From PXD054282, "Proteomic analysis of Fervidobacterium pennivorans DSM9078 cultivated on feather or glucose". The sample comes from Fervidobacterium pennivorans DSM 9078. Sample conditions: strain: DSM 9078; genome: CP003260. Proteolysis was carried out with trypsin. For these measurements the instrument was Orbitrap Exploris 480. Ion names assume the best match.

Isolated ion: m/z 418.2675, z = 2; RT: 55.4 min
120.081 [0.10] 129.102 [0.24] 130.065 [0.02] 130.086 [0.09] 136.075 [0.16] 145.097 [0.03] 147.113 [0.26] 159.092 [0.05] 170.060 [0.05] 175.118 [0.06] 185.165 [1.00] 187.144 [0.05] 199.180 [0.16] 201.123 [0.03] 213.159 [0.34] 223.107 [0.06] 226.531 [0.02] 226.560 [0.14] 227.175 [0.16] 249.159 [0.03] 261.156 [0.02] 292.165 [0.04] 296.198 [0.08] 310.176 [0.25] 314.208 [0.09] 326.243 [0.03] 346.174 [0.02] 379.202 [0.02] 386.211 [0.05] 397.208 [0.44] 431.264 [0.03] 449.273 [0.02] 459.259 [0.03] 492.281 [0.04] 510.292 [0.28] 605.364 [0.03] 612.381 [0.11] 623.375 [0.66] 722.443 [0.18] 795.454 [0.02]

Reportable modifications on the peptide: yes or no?
No, none.

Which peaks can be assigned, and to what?
147.113 = y1 +K, 310.176 = y2 +Y, 397.208 = y3 +S, 510.292 = y4 +L, 623.375 = y5 +I, 722.443 = y6 +V, 213.159 = b2 +LV, 326.243 = b3 +I, 129.102 = y1-18, 130.086 = y1-17, 292.165 = y2-18, 492.281 = y4-18, 605.364 = y5-18, 185.165 = a2, 199.180 = internal IL-28, 201.123 = internal LS, 227.175 = internal IL, 296.198 = internal ILS-18, 314.208 = internal ILS, 136.075 = Imm-Y

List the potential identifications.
{"LVILSYK": "near certain, 99%"}

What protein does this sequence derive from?
Fructose-1-phosphate kinase/fructose-6-phosphate kinase (Ferpe_1080, H9UCE2), residues 223 to 229.

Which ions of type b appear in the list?
b2 and b3.